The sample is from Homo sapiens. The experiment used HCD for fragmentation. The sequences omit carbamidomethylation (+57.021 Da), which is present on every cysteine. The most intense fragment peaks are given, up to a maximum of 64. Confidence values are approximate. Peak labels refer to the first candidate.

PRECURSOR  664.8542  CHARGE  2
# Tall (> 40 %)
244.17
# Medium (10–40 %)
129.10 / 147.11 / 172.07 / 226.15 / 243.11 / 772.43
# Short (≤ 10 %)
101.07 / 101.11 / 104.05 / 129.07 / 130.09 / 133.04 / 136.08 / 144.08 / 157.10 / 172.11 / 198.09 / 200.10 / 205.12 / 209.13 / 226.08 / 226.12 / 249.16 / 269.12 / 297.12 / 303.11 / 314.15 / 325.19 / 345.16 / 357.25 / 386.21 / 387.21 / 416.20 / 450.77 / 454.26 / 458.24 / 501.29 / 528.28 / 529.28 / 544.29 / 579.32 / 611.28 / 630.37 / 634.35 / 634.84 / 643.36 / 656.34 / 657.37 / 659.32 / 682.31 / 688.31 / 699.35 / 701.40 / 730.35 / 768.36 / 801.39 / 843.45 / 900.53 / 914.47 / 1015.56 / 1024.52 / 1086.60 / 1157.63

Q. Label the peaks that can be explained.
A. 147.11 y1 +K; 244.17 y2 +P; 357.25 y3 +L; 701.40 y6 +ACL; 900.53 y8 +KA; 450.77 y8^2; 1015.56 y9 +D; 1086.60 y10 +A; 1157.63 y11 +A; 579.32 y11^2; 172.07 b1 +[Carbamyl]-Q; 243.11 b2 +A; 314.15 b3 +A; 699.35 b7; 129.10 y1-H2O; 130.09 y1-NH3; 226.15 y2-H2O; 226.08 b2-NH3; 297.12 b3-NH3; 611.28 b6-NH3; 682.31 b7-NH3; 144.08 a1; 656.34 p-NH3^2; 303.11 int AAC; 345.16 int ACL; 387.21 int CLL; 416.20 int AACL; 458.24 int ACLL; 101.07 imm(Q); 101.11 imm(K); 133.04 imm(C(cam))

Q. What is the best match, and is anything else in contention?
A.
1. [Carbamyl]-QAADKAACLLPK - near certain, 99%

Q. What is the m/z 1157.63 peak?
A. The ion observed at m/z 1157.63 is y11. It represents the last 11 residues (AADKAACLLPK), charge 1+.

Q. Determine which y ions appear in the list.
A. y1, y2, y3, y6, y8, y9, y10 and y11.

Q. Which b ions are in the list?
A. b1, b2, b3 and b7.

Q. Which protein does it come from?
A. Albumin (ALB, P02768), residues 194 to 205.